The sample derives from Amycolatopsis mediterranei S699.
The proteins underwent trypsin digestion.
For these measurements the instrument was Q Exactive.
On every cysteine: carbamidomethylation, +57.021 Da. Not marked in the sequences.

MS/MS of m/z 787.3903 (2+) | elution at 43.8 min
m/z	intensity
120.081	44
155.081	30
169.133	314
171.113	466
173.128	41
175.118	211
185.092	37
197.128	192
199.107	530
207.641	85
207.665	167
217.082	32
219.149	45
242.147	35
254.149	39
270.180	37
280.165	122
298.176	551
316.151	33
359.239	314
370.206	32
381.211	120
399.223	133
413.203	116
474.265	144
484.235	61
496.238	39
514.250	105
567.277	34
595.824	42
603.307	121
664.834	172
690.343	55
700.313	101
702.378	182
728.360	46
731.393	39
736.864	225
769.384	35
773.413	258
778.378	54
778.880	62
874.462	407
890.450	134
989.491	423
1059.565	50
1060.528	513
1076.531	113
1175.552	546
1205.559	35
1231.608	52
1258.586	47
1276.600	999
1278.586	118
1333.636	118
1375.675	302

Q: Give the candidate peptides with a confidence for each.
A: TPVTDADTAVEDAIR
ID confidence: 99%

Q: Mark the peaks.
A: 169.13 is internal PV-CO | 171.11 is a2 | 175.12 is y1 | 197.13 is internal PV | 199.11 is b2 | 217.08 is internal TD | 270.18 is a3 | 280.17 is b3-H2O | 298.18 is b3 | 316.15 is internal VTD | 359.24 is y3 | 381.21 is b4-H2O | 399.22 is b4 | 413.20 is internal PVTD | 474.27 is y4 | 496.24 is b5-H2O | 514.25 is b5 | 567.28 is b6-H2O | 603.31 is y5 | 700.31 is b7 | 702.38 is y6 | 736.86 is y14++ | 773.41 is y7 | 778.38 is precursor-H2O++ | 778.88 is precursor-NH3++ | 874.46 is y8 | 989.49 is y9 | 1060.53 is y10 | 1175.55 is y11 | 1258.59 is y12-H2O | 1276.60 is y12 | 1375.68 is y13
Likely interfering peptide: IQQEWSLSDEALR (2+), giving 242.15 is b2 | 370.21 is b3 | 690.34 is y6 | 890.45 is y8 | 1076.53 is y9 | 1333.64 is y11